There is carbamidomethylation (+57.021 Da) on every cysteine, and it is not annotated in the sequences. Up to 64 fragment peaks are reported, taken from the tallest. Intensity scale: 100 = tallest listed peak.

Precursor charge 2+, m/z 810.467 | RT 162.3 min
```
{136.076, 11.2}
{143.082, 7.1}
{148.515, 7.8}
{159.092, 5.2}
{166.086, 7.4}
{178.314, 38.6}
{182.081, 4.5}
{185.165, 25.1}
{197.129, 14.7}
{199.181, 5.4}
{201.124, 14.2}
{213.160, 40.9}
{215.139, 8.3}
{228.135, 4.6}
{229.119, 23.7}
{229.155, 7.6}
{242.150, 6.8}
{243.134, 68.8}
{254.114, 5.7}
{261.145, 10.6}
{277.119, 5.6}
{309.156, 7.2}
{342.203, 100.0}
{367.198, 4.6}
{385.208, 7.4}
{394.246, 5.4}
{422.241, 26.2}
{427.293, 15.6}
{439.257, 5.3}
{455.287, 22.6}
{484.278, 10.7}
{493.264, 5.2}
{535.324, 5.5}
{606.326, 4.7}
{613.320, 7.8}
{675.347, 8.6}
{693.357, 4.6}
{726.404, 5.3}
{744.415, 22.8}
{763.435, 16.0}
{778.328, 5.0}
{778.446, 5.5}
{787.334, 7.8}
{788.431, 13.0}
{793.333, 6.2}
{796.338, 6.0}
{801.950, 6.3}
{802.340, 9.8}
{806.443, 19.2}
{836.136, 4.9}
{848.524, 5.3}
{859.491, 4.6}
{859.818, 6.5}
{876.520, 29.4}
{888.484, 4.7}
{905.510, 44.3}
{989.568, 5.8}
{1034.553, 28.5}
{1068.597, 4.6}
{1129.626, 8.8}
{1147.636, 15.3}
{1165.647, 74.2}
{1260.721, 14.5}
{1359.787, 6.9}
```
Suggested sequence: LVEIPPNLPSSLVEL 99%
Molecular formula: C75H126N16O23 | Calculated mass: 1618.9182 Da | Share of listed intensity explained: 64% | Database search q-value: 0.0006 | Protein: Biglycan (BGN, P21810) | Protein positions: 150-164 | Measured neutral mass: 1618.919 Da | Termini: one end was not made by the enzyme
Peak assignments: 261.145 (y2), 744.415 (y7), 1068.597 (y10), 1165.647 (y11), 213.160 (b2), 342.203 (b3), 455.287 (b4), 763.435 (b7), 876.520 (b8), 1147.636 (b11), 1260.721 (b12), 1359.787 (b13), 243.134 (y2-H2O), 726.404 (y7-H2O), 859.491 (b8-NH3), 1129.626 (b11-H2O), 185.165 (a2), 427.293 (a4), 848.524 (a8), 801.950 (precursor-NH3 2+), 201.124 (internal SL), 228.135 (internal NL), 229.119 (internal VE), 309.156 (internal PPN), 385.208 (internal LPSS), 422.241 (internal IPPN), 439.257 (internal VEIP), 484.278 (internal PSSLV), 606.326 (internal PPNLPS), 613.320 (internal PSSLVE)

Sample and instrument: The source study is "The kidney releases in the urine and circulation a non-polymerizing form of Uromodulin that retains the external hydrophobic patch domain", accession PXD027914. The biological material was derived from Homo sapiens. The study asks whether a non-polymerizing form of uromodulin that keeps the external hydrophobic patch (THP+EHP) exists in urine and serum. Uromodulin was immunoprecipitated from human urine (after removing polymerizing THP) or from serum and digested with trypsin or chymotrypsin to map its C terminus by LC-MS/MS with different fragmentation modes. Conditions of this sample: method: Orbitrap Fusion Lumos, chymotrypsin digest, EThcD. The proteins underwent chymotrypsin digestion. Fragmentation technique: HCD.